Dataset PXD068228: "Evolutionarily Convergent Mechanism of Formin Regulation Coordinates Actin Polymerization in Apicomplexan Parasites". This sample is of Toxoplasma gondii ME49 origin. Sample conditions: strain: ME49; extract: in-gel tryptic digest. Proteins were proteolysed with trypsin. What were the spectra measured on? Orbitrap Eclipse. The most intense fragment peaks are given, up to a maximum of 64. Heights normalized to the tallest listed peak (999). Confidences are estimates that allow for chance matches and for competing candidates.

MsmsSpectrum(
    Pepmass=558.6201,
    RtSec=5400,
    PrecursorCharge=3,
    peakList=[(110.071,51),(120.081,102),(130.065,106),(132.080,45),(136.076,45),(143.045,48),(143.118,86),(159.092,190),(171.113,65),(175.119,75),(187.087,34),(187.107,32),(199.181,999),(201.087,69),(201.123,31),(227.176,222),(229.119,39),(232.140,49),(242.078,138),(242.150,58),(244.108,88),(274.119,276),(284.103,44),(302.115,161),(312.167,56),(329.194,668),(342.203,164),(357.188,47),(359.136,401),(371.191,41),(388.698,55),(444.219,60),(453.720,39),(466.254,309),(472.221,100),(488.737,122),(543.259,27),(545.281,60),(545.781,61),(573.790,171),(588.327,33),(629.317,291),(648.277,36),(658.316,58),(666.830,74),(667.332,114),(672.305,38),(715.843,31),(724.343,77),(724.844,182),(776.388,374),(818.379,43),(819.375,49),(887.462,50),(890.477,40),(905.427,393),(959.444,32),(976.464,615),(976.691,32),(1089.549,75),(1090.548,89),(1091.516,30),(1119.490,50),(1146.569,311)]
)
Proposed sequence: LIDWGLAEFYHPGR
Reliability: high, 99%
PTMs: none
Chemical formula: C80H112N20O20
Precursor error: +1.4 ppm
Share of listed intensity explained: 86%
Bonds covered: 12 of 13
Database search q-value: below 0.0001
Protein match: non-specific serine/threonine protein kinase (TGME49_263070, S8GMD6)
Species: Toxoplasma gondii
Order taken from the database: none
Fragment assignments: 175.119 y1; 232.140 y2; 329.194 y3; 466.254 y4; 629.317 y5; 776.388 y6; 388.698 y6^2; 905.427 y7; 976.464 y8; 488.737 y8^2; 1089.549 y9; 545.281 y9^2; 1146.569 y10; 573.790 y10^2; 666.830 y11^2; 724.343 y12^2; 227.176 b2; 342.203 b3; 312.167 y3-NH3; 959.444 y8-NH3; 658.316 y11-NH3^2; 199.181 a2; 143.118 int(GL-CO); 171.113 int(GL); 201.087 int(AE); 201.123 int(ID-CO); 229.119 int(ID); 242.150 int(GLA); 244.108 int(WG); 274.119 int(DW-CO); 302.115 int(DW); 359.136 int(DWG); 371.191 int(GLAE); 472.221 int(IDWG); 110.071 Imm-H; 120.081 Imm-F; 136.076 Imm-Y; 159.092 Imm-W; 545.781 y9^2 13C; 667.332 y11^2 13C; 1090.548 y9 13C